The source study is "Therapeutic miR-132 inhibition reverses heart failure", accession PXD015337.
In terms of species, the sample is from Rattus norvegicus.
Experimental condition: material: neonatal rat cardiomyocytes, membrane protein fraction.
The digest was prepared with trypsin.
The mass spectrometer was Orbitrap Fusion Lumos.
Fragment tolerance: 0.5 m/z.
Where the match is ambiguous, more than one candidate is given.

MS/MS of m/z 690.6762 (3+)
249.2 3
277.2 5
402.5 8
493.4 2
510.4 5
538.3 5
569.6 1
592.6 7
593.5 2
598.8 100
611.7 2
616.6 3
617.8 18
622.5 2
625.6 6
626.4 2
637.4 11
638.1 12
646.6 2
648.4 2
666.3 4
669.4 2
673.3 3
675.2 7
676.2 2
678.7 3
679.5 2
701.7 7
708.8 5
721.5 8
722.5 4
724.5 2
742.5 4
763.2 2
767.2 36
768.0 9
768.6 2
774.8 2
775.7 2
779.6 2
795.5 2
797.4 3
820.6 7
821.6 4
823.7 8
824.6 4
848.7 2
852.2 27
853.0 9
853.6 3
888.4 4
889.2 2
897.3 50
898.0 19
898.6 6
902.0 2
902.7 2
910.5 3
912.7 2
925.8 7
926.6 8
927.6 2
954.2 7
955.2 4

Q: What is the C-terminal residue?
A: Arginine (R)

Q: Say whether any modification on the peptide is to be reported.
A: No, none.

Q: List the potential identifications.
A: YGFGLMQPEEDVPIRYR
Estimated probability: 99%

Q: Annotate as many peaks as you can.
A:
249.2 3 unassigned
277.2 5 unassigned
402.5 8 y6²⁺
493.4 2 unassigned
510.4 5 unassigned
538.3 5 b5
569.6 1 unassigned
592.6 7 unassigned
593.5 2 unassigned
598.8 100 unassigned
611.7 2 unassigned
616.6 3 unassigned
617.8 18 y15³⁺
622.5 2 unassigned
625.6 6 unassigned
626.4 2 unassigned
637.4 11 y10²⁺
638.1 12 unassigned
646.6 2 unassigned
648.4 2 unassigned
666.3 4 unassigned
669.4 2 b6
673.3 3 unassigned
675.2 7 unassigned
676.2 2 unassigned
678.7 3 unassigned
679.5 2 unassigned
701.7 7 unassigned
708.8 5 unassigned
721.5 8 unassigned
722.5 4 unassigned
724.5 2 unassigned
742.5 4 unassigned
763.2 2 unassigned
767.2 36 y12²⁺
768.0 9 unassigned
768.6 2 unassigned
774.8 2 unassigned
775.7 2 unassigned
779.6 2 unassigned
795.5 2 unassigned
797.4 3 b7
820.6 7 unassigned
821.6 4 unassigned
823.7 8 unassigned
824.6 4 unassigned
848.7 2 unassigned
852.2 27 y14²⁺
853.0 9 unassigned
853.6 3 unassigned
888.4 4 unassigned
889.2 2 unassigned
897.3 50 unassigned
898.0 19 unassigned
898.6 6 unassigned
902.0 2 unassigned
902.7 2 unassigned
910.5 3 unassigned
912.7 2 unassigned
925.8 7 unassigned
926.6 8 unassigned
927.6 2 unassigned
954.2 7 unassigned
955.2 4 unassigned

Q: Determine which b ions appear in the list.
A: b5, b6 and b7.

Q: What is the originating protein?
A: Prostacyclin synthase (Ptgis, Q62969), residues 482 to 498 (other genes whose proteins hold it: 1).

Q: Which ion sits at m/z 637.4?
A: At m/z 637.4: y10²⁺, corresponding to the last 10 residues (PEEDVPIRYR), charge 2+.

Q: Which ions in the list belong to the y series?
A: y6, y10, y12, y14 and y15.